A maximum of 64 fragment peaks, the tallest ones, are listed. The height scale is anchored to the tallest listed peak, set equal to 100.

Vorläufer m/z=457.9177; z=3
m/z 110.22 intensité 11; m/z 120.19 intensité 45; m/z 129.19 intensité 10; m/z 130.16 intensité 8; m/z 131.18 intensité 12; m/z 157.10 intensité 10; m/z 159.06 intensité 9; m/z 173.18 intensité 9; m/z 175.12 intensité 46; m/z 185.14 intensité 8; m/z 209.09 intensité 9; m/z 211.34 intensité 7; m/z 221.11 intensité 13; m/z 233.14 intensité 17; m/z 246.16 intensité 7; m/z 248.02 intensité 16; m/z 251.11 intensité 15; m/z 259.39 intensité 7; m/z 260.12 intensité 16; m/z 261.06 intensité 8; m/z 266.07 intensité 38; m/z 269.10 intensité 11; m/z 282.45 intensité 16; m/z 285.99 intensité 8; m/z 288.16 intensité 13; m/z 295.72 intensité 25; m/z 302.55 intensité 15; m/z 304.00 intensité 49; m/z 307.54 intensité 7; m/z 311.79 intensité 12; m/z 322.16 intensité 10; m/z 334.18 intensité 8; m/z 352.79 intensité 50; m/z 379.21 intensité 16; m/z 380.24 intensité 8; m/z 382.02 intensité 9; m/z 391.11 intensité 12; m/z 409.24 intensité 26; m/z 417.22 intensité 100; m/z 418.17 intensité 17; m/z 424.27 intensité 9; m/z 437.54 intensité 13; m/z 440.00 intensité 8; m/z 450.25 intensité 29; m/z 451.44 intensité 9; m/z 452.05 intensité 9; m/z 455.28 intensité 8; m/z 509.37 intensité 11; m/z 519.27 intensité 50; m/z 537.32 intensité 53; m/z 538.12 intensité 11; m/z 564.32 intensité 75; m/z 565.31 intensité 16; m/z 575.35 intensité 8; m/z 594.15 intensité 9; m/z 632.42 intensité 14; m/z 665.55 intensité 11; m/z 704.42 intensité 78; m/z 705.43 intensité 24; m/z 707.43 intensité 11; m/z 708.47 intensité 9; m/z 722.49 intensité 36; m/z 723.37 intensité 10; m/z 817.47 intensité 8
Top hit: GAHLASIGTFLER
Confidence: secure, 99%
Other contenders: none
Modified residues: none
Monoisotopic mass: 1370.7306 Da
Protein's organism: Methylorubrum extorquens
Order taken from the database: G1-A2
Peak annotations: 175.12: y1 | 304.00: y2 | 417.22: y3 | 209.09: y3(2+) | 564.32: y4 | 722.49: y6 | 129.19: b2 | 266.07: b3 | 379.21: b4 | 450.25: b5 | 537.32: b6 | 269.10: b6(2+) | 707.43: b8 | 157.10: y1-H2O | 519.27: b6-H2O | 260.12: b6-H2O(2+) | 452.05: prec-H2O(3+) | 110.22: immonium H | 120.19: immonium F | 451.44: b5+i | 565.31: y4+i | 723.37: y6+i

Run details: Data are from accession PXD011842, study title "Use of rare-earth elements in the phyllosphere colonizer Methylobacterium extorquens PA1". The material is from Methylorubrum extorquens PA1. The sample: strain: PA1; material: bacterial cells. Protease for the digest: trypsin. Spectra were acquired by HCD fragmentation; the instrument was Orbitrap Fusion. MS2 resolution: low (0.5 m/z tolerance).